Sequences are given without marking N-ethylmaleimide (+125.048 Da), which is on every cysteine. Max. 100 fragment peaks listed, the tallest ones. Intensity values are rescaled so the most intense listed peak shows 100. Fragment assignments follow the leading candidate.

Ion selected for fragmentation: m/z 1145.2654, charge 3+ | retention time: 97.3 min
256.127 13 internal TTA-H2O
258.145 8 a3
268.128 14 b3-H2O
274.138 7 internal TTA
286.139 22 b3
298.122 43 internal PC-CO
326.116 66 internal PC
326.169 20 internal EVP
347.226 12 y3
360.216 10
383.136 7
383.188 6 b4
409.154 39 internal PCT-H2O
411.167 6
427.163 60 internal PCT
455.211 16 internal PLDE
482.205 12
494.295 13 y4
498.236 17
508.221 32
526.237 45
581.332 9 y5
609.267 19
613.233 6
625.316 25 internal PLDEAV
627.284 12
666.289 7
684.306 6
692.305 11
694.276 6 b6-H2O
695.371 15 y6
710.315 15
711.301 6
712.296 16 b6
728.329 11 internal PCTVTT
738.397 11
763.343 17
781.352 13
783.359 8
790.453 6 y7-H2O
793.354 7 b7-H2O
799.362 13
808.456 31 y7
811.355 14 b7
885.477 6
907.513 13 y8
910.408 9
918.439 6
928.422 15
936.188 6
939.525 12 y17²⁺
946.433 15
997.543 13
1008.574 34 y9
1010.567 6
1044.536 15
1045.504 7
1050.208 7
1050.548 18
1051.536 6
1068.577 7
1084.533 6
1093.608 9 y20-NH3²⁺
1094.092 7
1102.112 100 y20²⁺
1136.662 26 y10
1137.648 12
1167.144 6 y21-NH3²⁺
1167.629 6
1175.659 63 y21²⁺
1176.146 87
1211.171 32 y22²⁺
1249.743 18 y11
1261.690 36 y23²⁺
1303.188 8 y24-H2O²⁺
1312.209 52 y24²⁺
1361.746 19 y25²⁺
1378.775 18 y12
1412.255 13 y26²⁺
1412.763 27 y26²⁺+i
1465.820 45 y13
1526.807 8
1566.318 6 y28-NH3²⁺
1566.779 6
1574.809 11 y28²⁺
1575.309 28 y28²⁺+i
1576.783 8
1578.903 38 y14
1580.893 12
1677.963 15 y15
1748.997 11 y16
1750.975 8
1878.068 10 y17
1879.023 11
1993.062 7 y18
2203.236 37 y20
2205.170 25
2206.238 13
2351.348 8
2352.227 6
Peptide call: GEVPCTVTTAFPLDEAVLSELKTVLNSFLSK
Posterior probability: 0.99
PTMs: only the fixed ones; Precursor mass error: +0.2 ppm; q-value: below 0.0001; Stretches of unproven order: G1-V3, P12-L13, L29-K31

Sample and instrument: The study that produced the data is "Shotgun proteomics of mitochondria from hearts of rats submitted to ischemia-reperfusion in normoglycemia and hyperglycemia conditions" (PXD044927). The analysed material came from Rattus norvegicus. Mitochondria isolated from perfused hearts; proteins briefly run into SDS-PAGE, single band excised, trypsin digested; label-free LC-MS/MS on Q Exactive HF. Conditions of this sample: material: cardiac mitochondria; treatment: ex vivo ischemia-reperfusion; medium: hyperglycemic Krebs-Henseleit buffer. Digested with trypsin. Tandem mass spectra were obtained on Q Exactive HF.